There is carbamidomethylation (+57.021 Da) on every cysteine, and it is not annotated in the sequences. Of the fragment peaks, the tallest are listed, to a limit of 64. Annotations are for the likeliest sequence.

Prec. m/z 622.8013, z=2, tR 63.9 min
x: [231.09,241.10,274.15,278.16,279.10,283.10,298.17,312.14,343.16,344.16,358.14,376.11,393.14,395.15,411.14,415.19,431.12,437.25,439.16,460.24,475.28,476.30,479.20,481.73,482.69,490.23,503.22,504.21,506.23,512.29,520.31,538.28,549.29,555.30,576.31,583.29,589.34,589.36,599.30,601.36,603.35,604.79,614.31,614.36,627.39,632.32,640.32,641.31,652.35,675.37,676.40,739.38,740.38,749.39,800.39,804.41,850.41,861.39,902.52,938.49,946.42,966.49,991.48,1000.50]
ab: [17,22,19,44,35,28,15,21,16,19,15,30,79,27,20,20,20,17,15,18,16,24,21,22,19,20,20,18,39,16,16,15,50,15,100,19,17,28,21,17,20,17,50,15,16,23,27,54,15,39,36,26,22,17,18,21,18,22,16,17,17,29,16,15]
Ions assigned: b2 at 279.10 | b3-NH3 at 376.11 | b3 at 393.14 | b4 at 506.23 | y5 at 583.29 | y6 at 640.32 | y7 at 739.38 | y9-CH4SO at 902.52
Hits:
  YDNLVGM[+15.9949]FAAK	firm
Modified residues: oxidation on M7
Mass error: -2.1 ppm
Explained intensity: 17%
Cleavages seen: 5 of 10
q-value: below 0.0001
Protein match: Histidine--tRNA ligase, mitochondrial (hts1, O43011)
Order taken from the database: Y1-D2, M7-K11

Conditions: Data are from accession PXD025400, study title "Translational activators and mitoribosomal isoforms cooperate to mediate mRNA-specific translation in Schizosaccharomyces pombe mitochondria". Species of origin: Schizosaccharomyces pombe 927. The sample: material: mitochondria; extract: anti-cMyc immunoprecipitate. Proteins were digested with trypsin. Recorded on timsTOF Pro.